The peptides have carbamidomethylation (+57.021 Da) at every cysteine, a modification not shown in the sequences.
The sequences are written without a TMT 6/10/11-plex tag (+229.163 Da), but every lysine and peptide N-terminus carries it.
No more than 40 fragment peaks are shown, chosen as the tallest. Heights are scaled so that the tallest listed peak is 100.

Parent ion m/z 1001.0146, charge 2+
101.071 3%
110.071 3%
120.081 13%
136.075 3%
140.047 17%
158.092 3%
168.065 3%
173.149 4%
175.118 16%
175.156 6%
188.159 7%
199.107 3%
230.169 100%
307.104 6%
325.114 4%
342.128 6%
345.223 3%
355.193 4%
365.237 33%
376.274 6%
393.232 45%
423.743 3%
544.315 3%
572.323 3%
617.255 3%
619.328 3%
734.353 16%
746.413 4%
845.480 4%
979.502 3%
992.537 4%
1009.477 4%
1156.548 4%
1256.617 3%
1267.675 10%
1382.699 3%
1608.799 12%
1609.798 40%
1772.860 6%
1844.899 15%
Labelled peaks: 101.071 = imm Q, 120.081 = imm F, 136.075 = imm Y, 158.092 = y1-NH3, 175.118 = y1, 230.169 = whole tag, 342.128 = internal PED, 345.223 = y3, 365.237 = a1, 393.232 = b1, 544.315 = y5, 617.255 = internal PEDFQ, 619.328 = b3, 734.353 = b4, 746.413 = y7, 845.480 = y8, 1009.477 = b6, 1156.548 = b7, 1267.675 = y11, 1382.699 = y12, 1608.799 = y14
Putative peptide: YPEDFQFVTTAQGIR [99%]
Elemental formula: C89[13C]4H138N21[15N]O27
Calculated mass: 2000.0206 Da
Precursor error: -3.0 ppm
Share of listed intensity explained: 68%
Bond coverage: 9 of 14
Source protein: Dipeptidase (NEMVEDRAFT_v1g121040, A7SJZ8)
Location: 1-15
Taxon: Nematostella vectensis
Neutral mass: 2000.015 Da
Stretches of unproven order: P2-E3, F5-Q6, A11-Q12, G13-I14

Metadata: This sample is of Nematostella vectensis origin. Recorded for this sample: material: decellularized mesoglea (extracellular matrix). Digestion: trypsin. Instrument | Q Exactive.